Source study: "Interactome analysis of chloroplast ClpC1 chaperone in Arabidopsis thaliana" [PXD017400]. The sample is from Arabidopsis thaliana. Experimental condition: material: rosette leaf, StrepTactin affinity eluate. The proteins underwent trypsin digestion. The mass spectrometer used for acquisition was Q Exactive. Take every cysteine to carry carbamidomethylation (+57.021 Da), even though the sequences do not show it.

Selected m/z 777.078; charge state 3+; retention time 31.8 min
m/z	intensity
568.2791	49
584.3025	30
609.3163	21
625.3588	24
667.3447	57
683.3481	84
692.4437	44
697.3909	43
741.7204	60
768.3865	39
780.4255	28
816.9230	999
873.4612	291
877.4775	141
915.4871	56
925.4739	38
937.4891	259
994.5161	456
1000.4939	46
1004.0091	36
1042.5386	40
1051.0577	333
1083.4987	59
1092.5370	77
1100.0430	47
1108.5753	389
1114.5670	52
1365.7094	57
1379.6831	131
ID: IDLNQIPRPGSSSSPIVYETR [almost certain]
Share of listed intensity explained: 87% | Precursor neutral mass: 2328.212 Da | Order not shown by the fragments: P9-S13, Y18-R21
Peak identities: 568.2791 y4+, 667.3447 y5+ +V, 780.4255 y6+ +I, 877.4775 y7+ +P, 1379.6831 y13+, 768.3865 y14++ +R, 816.9230 y15++ +P, 873.4612 y16++ +I, 937.4891 y17++ +Q, 994.5161 y18++ +N, 1051.0577 y19++ +L, 1108.5753 y20++ +D, 584.3025 b5+, 697.3909 b6+ +I, 1365.7094 b13+, 683.3481 b13++, 1042.5386 y19-NH3++, 1100.0430 y20-NH3++